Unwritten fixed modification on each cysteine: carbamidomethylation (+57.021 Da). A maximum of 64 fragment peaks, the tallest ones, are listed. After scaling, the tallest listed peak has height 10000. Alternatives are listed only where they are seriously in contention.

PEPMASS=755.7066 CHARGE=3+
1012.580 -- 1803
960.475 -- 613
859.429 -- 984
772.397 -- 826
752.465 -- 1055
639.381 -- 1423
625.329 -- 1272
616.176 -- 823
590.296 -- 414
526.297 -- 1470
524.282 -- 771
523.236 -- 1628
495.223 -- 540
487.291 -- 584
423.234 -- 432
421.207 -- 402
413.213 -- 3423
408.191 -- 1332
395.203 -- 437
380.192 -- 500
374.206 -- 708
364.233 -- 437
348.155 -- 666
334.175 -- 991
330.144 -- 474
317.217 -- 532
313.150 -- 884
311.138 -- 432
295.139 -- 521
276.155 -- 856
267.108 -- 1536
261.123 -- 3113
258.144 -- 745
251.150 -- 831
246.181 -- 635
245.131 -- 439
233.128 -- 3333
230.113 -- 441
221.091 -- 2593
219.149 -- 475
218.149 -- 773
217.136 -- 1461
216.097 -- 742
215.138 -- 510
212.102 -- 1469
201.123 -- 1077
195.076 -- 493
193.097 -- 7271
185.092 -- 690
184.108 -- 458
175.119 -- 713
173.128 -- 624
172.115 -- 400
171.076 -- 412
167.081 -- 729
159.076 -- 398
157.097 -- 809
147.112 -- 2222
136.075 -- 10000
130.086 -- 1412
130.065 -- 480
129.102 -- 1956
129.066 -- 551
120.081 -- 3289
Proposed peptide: MLFQHFTLTGETSFTTFTR
ID confidence: 0.90
Monoisotopic mass: 2264.0936 Da
Precursor mass error: +1.9 ppm
Explained intensity: 13%
Bond coverage: 8 of 18
Protein's organism: Kuenenia stuttgartiensis
Precursor neutral mass: 2264.098 Da
Residues whose order the peaks leave open: M1-L2, F3-E11, F17-T18
Matched peaks: 175.12 y1, 423.23 y3, 524.28 y4, 625.33 y5, 772.40 y6, 859.43 y7, 960.48 y8, 245.13 b2, 217.14 a2, 120.08 immonium F

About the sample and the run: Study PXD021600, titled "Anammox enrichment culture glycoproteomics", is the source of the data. The study covers Candidatus Kuenenia stuttgartensis and Candidatus Brocadia sapporoensis. Bead-beating lysis, TCA precipitation, reduction/alkylation, trypsin digestion, HLB desalting, optional ZIC glycopeptide enrichment or in-gel digestion; nanoLC C18 on Q Exactive Plus, DDA top10 (MS2 17K or 140K resolution). Sample details: material: enrichment culture biomass. Enzyme: trypsin. Fragmentation: HCD.